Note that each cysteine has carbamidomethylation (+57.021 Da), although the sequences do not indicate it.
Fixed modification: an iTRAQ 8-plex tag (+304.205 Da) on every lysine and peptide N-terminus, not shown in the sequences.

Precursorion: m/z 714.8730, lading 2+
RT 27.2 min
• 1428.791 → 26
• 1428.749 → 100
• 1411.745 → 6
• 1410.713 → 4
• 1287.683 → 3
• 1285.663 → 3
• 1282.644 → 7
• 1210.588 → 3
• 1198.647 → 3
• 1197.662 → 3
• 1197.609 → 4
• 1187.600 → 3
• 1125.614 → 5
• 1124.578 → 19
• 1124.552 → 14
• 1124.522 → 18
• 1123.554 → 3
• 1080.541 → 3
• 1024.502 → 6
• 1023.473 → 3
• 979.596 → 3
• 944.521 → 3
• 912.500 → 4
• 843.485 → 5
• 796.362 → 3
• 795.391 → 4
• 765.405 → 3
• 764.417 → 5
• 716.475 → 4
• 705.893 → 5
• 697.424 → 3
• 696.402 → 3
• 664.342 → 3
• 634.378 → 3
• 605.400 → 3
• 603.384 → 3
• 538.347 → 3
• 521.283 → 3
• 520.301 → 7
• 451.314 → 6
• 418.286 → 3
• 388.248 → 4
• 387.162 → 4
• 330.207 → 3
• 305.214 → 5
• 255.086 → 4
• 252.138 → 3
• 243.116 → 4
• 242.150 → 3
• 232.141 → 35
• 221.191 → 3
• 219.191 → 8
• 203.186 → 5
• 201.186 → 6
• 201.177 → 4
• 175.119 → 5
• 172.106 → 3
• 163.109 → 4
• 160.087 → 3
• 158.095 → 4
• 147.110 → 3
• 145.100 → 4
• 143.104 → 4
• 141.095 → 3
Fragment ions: 175.119 -> y1 +R | 232.141 -> y2 +G | 664.342 -> y6 | 795.391 -> y7 +M | 1023.473 -> y9 +N(deam)I | 521.283 -> b2 +TN(deam) | 634.378 -> b3 +I | 765.405 -> b4 +M | 1197.609 -> b8 | 158.095 -> y1-NH3 | 387.162 -> y4-NH3 | 1428.749 -> precursor | 305.214 -> tag ion
Candidate: TN(deam)IMFIGDGR (low); else TN(deam)IMFLGDGR (low)
I/L variants: identical fragment masses.
Observed mass: 1427.731 Da

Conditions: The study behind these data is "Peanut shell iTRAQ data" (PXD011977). The analysed material came from Arachis hypogaea. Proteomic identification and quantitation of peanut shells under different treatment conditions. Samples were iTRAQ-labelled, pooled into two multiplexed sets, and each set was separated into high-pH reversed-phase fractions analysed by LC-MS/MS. The sample: run type: fraction series; material: shell; extract: high-pH reversed-phase peptide fraction; itraq channels: mixed treatment conditions. The digestion used trypsin. Note that the instrument was TripleTOF 5600.